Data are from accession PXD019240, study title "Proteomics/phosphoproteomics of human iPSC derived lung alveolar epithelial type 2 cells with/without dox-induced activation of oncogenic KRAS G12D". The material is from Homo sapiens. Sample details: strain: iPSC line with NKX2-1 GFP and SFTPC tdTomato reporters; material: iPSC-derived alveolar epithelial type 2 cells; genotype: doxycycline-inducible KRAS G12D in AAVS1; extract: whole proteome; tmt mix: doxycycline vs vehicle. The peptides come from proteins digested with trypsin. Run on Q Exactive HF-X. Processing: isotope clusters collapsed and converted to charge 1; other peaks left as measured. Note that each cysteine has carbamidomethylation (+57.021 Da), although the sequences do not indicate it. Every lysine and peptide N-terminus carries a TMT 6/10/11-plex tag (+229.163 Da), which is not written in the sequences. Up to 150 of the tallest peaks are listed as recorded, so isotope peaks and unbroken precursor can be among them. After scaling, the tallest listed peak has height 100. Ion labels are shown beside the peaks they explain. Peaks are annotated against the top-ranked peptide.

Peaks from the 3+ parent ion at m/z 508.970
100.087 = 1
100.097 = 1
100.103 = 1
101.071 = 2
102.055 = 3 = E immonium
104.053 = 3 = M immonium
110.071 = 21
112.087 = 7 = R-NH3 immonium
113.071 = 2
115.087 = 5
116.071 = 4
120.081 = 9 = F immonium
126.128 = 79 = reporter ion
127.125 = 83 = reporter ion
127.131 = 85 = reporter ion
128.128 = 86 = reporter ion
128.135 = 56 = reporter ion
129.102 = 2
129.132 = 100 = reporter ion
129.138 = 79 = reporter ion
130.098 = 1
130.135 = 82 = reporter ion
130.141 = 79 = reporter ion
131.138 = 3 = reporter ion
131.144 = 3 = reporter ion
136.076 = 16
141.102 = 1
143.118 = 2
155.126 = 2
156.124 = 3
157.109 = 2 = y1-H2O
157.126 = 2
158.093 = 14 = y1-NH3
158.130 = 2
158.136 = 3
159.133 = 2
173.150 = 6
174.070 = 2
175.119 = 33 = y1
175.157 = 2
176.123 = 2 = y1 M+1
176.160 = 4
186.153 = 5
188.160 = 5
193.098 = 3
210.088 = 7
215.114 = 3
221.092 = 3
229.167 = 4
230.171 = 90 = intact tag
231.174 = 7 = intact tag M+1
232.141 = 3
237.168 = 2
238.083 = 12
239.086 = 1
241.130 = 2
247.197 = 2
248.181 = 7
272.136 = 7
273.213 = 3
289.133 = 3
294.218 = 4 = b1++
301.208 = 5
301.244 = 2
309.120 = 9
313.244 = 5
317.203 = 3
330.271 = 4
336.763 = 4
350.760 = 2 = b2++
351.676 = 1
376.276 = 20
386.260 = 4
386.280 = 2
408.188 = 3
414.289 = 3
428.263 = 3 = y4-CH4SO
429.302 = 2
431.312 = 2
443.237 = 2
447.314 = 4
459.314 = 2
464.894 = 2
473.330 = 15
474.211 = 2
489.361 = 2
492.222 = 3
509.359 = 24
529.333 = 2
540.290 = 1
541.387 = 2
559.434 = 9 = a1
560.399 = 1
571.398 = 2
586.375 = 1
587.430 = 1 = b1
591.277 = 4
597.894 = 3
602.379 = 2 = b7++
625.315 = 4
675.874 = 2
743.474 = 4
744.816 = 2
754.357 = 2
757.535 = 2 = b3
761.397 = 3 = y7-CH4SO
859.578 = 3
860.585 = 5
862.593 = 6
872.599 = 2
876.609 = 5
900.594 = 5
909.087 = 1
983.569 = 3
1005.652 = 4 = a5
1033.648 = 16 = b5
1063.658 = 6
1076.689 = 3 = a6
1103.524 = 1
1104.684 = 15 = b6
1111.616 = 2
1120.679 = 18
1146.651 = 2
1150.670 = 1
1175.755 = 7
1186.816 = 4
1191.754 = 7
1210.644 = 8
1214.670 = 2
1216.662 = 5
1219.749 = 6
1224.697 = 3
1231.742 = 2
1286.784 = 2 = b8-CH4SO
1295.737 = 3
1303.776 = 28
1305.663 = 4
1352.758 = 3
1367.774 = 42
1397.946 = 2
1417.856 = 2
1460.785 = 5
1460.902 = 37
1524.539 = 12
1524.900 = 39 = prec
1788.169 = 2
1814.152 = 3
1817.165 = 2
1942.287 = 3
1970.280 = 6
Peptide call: KIGFEAVM[+15.9949]R (confidence 0.90)
Formula: C63[13C]8H119N15[15N]2O17S; Matched intensity: 64%; Measured neutral mass: 1523.888 Da; Order not fixed by the main ion series: F4-E5